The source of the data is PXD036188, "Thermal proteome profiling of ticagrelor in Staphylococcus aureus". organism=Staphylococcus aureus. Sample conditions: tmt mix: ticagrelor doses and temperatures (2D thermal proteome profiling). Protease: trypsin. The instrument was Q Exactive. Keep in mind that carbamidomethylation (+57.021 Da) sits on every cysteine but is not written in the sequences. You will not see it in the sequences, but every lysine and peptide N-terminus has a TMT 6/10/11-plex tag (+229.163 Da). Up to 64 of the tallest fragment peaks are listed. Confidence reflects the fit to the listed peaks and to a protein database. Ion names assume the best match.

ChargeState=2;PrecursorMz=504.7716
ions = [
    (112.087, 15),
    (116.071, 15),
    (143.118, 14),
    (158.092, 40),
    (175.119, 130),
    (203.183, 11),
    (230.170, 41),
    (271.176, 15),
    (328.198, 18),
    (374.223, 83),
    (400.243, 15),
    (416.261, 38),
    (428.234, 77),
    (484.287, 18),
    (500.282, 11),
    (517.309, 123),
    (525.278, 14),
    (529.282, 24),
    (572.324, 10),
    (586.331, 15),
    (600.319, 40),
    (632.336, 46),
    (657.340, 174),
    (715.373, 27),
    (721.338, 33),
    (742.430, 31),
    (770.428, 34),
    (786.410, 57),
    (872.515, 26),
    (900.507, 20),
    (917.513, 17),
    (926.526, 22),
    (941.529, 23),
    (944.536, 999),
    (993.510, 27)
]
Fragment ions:
mz,ion
175.119,y1 +R
416.261,y4 +AGI
517.309,y5 +T
632.336,y6 +D
721.338,b5
158.092,y1-NH3
271.176,y2-NH3
328.198,y3-NH3
500.282,y5-NH3
428.234,b2-CH4SO
529.282,b3-CH4SO
600.319,b4-CH4SO
657.340,b5-CH4SO
770.428,b6-CH4SO
112.087,imm(R-NH3)
230.170,tag ion
Suggested sequence: M[+15.9949]DTAGIR - confident
Theoretical neutral mass: 1007.5273 Da; Precursor error: +1.4 ppm; Measured neutral mass: 1007.529 Da; Order not shown by the fragments: A4-G5